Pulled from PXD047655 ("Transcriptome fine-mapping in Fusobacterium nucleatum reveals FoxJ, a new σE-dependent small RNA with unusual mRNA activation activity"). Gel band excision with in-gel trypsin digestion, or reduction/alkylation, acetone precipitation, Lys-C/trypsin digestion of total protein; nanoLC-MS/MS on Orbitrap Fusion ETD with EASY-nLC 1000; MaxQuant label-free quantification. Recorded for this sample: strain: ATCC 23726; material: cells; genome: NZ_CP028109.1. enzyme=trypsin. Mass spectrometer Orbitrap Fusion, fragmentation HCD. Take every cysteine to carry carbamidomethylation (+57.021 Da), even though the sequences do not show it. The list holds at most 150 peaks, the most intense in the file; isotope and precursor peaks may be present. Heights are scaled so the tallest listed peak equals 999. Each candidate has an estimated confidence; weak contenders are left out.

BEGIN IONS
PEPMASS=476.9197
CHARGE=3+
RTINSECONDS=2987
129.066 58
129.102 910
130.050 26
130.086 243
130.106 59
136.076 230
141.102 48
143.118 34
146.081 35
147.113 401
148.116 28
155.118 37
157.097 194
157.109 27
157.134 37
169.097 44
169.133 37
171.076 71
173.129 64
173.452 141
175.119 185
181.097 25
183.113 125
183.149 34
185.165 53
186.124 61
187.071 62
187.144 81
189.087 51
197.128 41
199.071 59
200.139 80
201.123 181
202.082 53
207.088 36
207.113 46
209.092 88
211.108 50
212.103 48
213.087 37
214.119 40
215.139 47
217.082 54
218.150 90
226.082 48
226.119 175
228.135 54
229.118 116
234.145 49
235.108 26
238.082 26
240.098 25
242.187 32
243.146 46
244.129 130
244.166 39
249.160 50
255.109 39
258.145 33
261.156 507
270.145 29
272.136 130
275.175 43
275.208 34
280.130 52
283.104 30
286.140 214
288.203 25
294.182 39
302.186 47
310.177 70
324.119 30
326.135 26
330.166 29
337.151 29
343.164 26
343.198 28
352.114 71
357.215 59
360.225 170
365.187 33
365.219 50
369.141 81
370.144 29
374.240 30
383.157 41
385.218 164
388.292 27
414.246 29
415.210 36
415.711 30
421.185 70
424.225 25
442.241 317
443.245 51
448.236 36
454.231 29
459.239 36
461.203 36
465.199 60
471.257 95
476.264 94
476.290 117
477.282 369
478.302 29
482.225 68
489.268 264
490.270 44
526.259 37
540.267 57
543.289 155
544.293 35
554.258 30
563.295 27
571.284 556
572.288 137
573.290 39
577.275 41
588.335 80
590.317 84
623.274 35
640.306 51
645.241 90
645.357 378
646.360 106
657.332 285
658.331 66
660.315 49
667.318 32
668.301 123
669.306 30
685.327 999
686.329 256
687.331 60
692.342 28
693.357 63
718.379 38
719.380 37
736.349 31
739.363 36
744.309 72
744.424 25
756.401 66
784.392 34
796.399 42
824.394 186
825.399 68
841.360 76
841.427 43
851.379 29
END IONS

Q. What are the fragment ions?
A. {"129.102": "y1-H2O", "130.086": "y1-NH3", "130.106": "y1-H2O 13C", "147.113": "y1", "148.116": "y1 13C", "157.097": "internal-VG", "186.124": "internal-NV-CO", "187.071": "internal-GE", "201.123": "internal-DL-CO", "214.119": "internal-NV", "229.118": "internal-DL", "243.146": "y2-H2O", "244.129": "y2-NH3", "255.109": "b2-NH3", "261.156": "y2", "272.136": "b2", "286.140": "internal-DLG", "343.164": "b6²⁺", "343.198": "y3-NH3", "360.225": "y3", "385.218": "b3", "414.246": "a4", "442.241": "b4", "443.245": "b4 13C", "471.257": "y4-H2O", "489.268": "y4", "490.270": "y4 13C", "526.259": "b10-H2O²⁺", "543.289": "a5", "544.293": "a5 13C", "554.258": "b5-NH3", "571.284": "b5", "572.288": "b5 13C", "573.290": "b5 13C2", "588.335": "y5", "645.357": "y6", "646.360": "y6 13C", "657.332": "a6", "658.331": "a6 13C", "667.318": "b6-H2O", "668.301": "b6-NH3", "669.306": "b6-NH3 13C", "685.327": "b6", "686.329": "b6 13C", "687.331": "b6 13C2", "744.424": "y7", "756.401": "a7", "784.392": "b7", "824.394": "b8-NH3", "825.399": "b8-NH3 13C"}

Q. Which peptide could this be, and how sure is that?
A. RDLGENVGVEVNK
Reliability: confident, 99%

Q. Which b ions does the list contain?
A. b2, b3, b4, b5, b6 and b7.

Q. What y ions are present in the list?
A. y1, y2, y3, y4, y5, y6 and y7.